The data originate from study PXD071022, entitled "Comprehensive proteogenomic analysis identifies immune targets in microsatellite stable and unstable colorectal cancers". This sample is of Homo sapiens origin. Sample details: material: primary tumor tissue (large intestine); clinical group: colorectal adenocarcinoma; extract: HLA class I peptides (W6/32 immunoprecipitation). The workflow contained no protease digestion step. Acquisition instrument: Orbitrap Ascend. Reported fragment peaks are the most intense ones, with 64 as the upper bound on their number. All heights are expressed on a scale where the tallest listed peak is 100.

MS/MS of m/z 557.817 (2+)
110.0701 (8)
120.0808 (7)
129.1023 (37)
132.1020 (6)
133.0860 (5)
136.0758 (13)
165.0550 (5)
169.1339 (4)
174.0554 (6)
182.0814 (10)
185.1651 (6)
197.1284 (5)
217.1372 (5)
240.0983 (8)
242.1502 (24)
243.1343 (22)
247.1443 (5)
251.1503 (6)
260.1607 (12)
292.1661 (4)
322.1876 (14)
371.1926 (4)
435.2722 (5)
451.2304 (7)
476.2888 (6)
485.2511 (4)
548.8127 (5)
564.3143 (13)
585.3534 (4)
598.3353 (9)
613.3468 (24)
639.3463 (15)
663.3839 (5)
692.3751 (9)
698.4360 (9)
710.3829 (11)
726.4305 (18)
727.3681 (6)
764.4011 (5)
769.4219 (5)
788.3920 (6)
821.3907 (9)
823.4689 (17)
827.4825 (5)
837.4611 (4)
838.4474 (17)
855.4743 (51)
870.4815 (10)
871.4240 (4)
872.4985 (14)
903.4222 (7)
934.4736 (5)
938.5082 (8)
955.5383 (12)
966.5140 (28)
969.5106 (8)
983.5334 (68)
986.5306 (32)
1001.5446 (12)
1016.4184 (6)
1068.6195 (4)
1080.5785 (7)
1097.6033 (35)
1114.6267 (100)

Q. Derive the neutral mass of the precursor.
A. In daltons, 1113.619, from (m/z − 1.00728) × 2.

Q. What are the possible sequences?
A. KYLAHLEQL - secure

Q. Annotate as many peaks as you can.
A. [(132.1020, "y1"), (260.1607, "y2"), (639.3463, "y5"), (710.3829, "y6"), (823.4689, "y7"), (986.5306, "y8"), (292.1661, "b2"), (476.2888, "b4"), (613.3468, "b5"), (726.4305, "b6"), (855.4743, "b7"), (983.5334, "b8"), (242.1502, "y2-H2O"), (243.1343, "y2-NH3"), (371.1926, "y3-H2O"), (692.3751, "y6-H2O"), (969.5106, "y8-NH3"), (837.4611, "b7-H2O"), (838.4474, "b7-NH3"), (966.5140, "b8-NH3"), (585.3534, "a5"), (698.4360, "a6"), (827.4825, "a7"), (955.5383, "a8"), (548.8127, "precursor-H2O++"), (1114.6267, "precursor"), (251.1503, "internal-HL"), (322.1876, "internal-LAH"), (435.2722, "internal-LAHL"), (451.2304, "internal-AHLE"), (485.2511, "internal-YLAH"), (110.0701, "H immonium"), (136.0758, "Y immonium")]